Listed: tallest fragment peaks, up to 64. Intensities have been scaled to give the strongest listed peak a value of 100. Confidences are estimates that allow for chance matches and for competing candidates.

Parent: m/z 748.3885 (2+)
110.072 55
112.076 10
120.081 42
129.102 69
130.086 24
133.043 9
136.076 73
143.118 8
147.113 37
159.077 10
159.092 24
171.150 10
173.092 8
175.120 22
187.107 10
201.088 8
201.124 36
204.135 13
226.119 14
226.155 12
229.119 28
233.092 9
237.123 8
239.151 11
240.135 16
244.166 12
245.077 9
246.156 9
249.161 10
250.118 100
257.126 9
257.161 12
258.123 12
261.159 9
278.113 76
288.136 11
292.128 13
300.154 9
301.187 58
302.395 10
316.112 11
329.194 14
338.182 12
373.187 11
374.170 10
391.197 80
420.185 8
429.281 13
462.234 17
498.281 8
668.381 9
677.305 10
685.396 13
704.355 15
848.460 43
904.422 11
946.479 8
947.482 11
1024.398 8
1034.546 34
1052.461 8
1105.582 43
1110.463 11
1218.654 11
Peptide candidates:
1. NYLAWYQQKPGK - 0.99
Mods: none; Calculated mass: 1494.7619 Da; Intensity explained: 61%; Order not shown by the fragments: N1-Y2
Explained peaks: 129.10 (y1-H2O); 130.09 (y1-NH3); 136.08 (Imm-Y); 147.11 (y1); 159.09 (Imm-W); 187.11 (y2-NH3); 204.14 (y2); 226.16 (int(KP)); 250.12 (a2); 257.13 (int(QQ)); 257.16 (int(QK)); 258.12 (int(AW)); 278.11 (b2); 292.13 (int(YQ)); 301.19 (y3); 373.19 (b3-H2O); 374.17 (b3-NH3); 391.20 (b3); 420.19 (int(YQQ)); 429.28 (y4); 462.23 (b4); 685.40 (y6); 848.46 (y7); 1034.55 (y8); 1105.58 (y9); 1218.65 (y10)

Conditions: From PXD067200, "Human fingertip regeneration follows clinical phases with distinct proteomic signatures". In terms of species, the sample is from Homo sapiens. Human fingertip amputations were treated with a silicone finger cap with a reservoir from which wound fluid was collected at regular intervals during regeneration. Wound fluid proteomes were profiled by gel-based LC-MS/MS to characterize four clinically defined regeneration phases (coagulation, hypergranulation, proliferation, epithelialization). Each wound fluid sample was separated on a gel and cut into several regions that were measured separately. Conditions of this sample: material: wound fluid; clinical group: fingertip amputation wound; treatment: silicone finger cap. Enzymatic digestion was performed using trypsin. Spectra were acquired on Q Exactive HF.